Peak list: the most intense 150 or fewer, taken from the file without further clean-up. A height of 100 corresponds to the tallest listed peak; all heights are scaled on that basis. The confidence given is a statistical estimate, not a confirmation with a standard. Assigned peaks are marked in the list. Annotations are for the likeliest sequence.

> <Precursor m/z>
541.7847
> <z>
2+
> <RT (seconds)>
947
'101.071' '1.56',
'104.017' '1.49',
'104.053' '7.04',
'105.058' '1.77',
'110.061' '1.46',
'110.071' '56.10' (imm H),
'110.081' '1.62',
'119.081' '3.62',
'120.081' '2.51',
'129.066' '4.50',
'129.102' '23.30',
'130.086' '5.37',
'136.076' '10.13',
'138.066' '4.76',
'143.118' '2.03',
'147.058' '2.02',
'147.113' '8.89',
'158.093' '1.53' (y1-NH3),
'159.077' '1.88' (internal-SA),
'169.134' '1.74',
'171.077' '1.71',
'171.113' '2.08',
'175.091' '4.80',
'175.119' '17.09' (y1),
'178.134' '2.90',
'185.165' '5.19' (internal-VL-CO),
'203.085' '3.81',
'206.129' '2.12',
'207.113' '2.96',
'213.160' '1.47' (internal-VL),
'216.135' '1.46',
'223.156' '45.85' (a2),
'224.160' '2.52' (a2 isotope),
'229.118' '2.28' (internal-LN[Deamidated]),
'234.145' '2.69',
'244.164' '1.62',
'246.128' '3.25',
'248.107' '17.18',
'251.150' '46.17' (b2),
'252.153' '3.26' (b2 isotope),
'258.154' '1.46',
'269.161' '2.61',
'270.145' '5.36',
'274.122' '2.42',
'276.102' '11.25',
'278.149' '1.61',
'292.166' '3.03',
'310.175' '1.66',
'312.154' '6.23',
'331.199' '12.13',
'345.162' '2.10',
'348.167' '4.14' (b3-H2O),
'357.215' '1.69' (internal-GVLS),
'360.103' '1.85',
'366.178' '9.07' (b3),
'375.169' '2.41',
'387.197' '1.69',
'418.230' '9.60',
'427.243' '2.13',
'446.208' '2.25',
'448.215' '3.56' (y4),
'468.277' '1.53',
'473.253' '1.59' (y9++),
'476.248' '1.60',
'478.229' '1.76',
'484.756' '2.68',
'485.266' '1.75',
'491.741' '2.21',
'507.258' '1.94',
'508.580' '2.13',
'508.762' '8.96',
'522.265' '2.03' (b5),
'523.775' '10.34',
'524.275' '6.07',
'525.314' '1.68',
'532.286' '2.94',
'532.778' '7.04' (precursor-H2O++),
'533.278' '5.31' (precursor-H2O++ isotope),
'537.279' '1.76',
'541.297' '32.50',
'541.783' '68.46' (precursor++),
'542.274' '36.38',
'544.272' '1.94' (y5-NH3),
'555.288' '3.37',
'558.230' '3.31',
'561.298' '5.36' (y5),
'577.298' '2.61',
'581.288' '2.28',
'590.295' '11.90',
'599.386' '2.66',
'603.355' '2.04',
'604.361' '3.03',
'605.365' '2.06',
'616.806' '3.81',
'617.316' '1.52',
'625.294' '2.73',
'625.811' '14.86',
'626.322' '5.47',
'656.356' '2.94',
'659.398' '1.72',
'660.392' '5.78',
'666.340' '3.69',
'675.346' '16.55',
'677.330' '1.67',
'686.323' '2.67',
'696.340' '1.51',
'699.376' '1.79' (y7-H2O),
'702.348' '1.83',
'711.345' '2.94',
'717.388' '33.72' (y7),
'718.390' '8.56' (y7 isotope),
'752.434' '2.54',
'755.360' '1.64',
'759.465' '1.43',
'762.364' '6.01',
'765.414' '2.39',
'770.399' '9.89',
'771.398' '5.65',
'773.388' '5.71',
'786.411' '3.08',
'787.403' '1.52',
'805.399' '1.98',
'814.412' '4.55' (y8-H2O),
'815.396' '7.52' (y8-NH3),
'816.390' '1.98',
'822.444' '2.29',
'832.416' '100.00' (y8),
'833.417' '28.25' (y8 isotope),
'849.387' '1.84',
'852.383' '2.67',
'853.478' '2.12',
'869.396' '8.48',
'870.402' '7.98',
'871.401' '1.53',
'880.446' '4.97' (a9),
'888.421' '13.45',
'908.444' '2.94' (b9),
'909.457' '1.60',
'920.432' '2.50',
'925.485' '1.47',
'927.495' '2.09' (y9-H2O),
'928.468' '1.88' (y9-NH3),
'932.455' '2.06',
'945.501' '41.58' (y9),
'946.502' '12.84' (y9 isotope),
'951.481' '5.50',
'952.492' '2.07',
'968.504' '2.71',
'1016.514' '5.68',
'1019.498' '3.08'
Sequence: HLN[Deamidated]GVLSADR (confidence 0.99)
Calculated mass: 1081.5516 Da; Precursor mass error: +3.0 ppm; Cleavages seen: 6 of 9; Taxon: Cellulophaga lytica; Observed mass: 1081.555 Da

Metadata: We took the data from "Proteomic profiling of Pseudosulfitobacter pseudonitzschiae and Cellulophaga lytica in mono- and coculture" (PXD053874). The study covers Cellulophaga lytica and Pseudosulfitobacter pseudonitzschiae. Conditions of this sample: material: cells from agar colonies; medium: RMAR agar (1.2% agar). Proteins were cut into peptides with trypsin. Tandem mass spectra were obtained on Orbitrap Exploris 480 by means of HCD fragmentation.